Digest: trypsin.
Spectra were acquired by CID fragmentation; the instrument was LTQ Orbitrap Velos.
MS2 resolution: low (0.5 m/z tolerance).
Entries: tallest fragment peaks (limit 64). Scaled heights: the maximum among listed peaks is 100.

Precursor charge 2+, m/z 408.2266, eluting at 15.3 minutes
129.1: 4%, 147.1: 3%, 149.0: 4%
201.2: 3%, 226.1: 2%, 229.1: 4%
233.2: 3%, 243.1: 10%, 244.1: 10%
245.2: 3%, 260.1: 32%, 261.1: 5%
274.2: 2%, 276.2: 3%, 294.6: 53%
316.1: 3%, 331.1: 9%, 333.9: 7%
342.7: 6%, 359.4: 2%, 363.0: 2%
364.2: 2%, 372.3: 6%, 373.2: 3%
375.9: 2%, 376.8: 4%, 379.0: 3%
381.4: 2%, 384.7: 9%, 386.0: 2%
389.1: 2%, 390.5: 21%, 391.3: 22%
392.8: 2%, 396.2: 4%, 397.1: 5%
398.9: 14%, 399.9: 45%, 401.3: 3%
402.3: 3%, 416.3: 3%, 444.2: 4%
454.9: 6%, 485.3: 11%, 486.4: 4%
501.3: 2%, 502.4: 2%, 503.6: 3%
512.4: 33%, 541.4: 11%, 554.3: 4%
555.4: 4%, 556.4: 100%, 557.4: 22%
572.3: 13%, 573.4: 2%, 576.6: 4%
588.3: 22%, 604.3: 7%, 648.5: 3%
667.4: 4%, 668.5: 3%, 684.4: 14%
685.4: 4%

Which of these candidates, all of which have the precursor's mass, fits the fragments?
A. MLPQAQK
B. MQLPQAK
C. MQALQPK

Best fit: C
b and y ions matched to peaks: 5 for A, 6 for B and 12 for C.

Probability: 99%
Marked peaks: y1 +K 147.1 | y3 +QP 372.3 | y4 +L 485.3 | y5 +A 556.4 | y6 +Q 684.4 | b2 +MQ 260.1 | b3 +A 331.1 | b4 +L 444.2 | b5 +Q 572.3 | y2-H2O 226.1 | y6-NH3 667.4 | b2-NH3 243.1 | b5-H2O 554.3 | y4 isotope 486.4 | y5 isotope 557.4 | b5 isotope 573.4 | y6 isotope 685.4